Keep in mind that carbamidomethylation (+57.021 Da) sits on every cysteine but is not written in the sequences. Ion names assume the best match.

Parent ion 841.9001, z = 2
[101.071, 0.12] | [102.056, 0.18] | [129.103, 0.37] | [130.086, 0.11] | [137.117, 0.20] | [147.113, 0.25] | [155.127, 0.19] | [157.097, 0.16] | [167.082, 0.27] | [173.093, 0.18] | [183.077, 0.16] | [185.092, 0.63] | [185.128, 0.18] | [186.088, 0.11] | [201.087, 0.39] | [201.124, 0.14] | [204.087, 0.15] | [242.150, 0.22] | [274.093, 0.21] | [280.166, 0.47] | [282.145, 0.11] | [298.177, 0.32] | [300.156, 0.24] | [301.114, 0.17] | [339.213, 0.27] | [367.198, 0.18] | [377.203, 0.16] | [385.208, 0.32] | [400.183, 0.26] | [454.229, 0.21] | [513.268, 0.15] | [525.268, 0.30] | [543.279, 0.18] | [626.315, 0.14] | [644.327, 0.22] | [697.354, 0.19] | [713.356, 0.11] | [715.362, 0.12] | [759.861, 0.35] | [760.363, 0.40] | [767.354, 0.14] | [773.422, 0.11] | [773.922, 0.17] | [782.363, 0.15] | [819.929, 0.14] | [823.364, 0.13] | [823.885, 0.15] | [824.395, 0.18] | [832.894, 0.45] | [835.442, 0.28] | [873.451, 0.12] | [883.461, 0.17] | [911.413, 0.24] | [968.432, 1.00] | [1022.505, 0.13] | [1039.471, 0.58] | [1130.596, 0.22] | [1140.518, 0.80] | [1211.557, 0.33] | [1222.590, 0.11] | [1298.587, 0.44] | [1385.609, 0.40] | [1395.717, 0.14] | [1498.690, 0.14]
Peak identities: 147.11 -> y1 +K, 377.20 -> y3 +TE, 767.35 -> y6 +FQD, 911.41 -> y8 +GS, 968.43 -> y9 +G, 1039.47 -> y10 +A, 1140.52 -> y11 +T, 1211.56 -> y12 +A, 1298.59 -> y13 +S, 1385.61 -> y14 +S, 185.09 -> b2 +PS, 298.18 -> b3 +L, 385.21 -> b4 +S, 543.28 -> b6 +SA, 644.33 -> b7 +T, 715.36 -> b8 +A, 129.10 -> y1-H2O, 130.09 -> y1-NH3, 167.08 -> b2-H2O, 280.17 -> b3-H2O, 367.20 -> b4-H2O, 454.23 -> b5-H2O, 525.27 -> b6-H2O, 626.32 -> b7-H2O, 697.35 -> b8-H2O, 157.10 -> a2, 832.89 -> prec-H2O++, 173.09 -> AT internal, 186.09 -> AGG internal, 201.12 -> SL internal, 101.07 -> Imm-Q, 102.06 -> Imm-E
Proposed peptide: PSLSSATAGGSFQDTEK [very strong, 99%]
Modified residues: none
Formula: C70H111N19O29
Calculated monoisotopic mass: 1681.7795 Da
Protein's organism: Homo sapiens

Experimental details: The sample derives from Homo sapiens. Sample conditions: material: cells; strain: 143B.TK- and its rho0 derivative (mixed); method: SILAC labelling, Q Exactive; silac mix: rho0 cells versus parental 143B.TK- cells. Ions fragmented via HCD.